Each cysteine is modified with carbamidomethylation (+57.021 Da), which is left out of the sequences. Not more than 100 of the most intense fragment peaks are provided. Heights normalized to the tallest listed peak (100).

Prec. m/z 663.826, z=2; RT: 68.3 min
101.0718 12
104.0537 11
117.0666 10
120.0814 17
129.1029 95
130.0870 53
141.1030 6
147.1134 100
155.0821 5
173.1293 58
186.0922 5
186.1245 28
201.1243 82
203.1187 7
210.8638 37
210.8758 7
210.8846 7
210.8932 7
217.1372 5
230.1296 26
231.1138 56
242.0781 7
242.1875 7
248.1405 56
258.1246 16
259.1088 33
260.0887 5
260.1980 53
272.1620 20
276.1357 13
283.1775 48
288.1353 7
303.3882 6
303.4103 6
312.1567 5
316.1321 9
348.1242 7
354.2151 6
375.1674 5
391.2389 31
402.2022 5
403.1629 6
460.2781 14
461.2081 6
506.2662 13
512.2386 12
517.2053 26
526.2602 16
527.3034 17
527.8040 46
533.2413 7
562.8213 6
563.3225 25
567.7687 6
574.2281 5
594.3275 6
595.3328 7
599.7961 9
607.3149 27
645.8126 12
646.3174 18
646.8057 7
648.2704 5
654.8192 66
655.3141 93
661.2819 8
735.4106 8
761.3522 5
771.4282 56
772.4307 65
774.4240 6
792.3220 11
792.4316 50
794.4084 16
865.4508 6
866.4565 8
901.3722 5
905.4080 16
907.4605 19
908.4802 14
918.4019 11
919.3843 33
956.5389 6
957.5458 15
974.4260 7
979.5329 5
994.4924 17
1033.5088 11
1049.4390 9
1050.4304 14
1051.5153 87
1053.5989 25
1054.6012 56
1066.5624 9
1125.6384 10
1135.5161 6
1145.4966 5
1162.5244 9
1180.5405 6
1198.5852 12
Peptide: QFGSDGKTDMLK - 99%
Modified residues: none
Chemical formula: C56H91N15O20S
Monoisotopic mass: 1325.6286 Da
Intensity explained: 54%
Backbone bonds with an ion: 11 of 11
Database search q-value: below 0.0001
Measured neutral mass: 1325.637 Da
Residues the ladder does not order: none
Explained peaks: 147.1134 -> y1, 129.1029 -> y1-H2O, 655.3141 -> precursor-NH3^2, 1051.5153 -> y10, 654.8192 -> precursor-H2O^2, 248.1405 -> a2, 130.0870 -> y1-NH3, 260.1980 -> y2, 792.4316 -> y7, 919.3843 -> b9-NH3, 259.1088 -> b2-NH3, 391.2389 -> y3, 186.1245 -> int GK, 607.3149 -> y5, 517.2053 -> b5-H2O, 907.4605 -> y8, 120.0814 -> imm F, 994.4924 -> y9, 258.1246 -> b2-H2O, 526.2602 -> y10^2, 1050.4304 -> b10-NH3, 276.1357 -> b2, 506.2662 -> y4, 1198.5852 -> y11, 101.0718 -> a1, 104.0537 -> imm M, 918.4019 -> b9-H2O, 1033.5088 -> y10-H2O, 599.7961 -> y11^2, 1049.4390 -> b10-H2O, 316.1321 -> b3-NH3, 1162.5244 -> b11-H2O, 735.4106 -> y6, 242.1875 -> y2-H2O, 348.1242 -> int TDM, 242.0781 -> int GSD-H2O, 774.4240 -> y7-H2O, 403.1629 -> b4-NH3, 461.2081 -> int TDML, 1180.5405 -> b11, 260.0887 -> int GSD, 402.2022 -> int DGKT, 574.2281 -> b6-H2O
Further peaks fit a co-eluting peptide: SLAPGKPVDAEIK (2+, m/z 662.88): 201.1243 -> b2, 272.1620 -> b3, 460.2781 -> y4, 771.4282 -> y7, 1053.5989 -> y10

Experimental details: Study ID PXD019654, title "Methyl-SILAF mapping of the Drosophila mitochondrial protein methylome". The sample was taken from Drosophila melanogaster. The proteins had been digested by trypsin. Precursors were fragmented using HCD.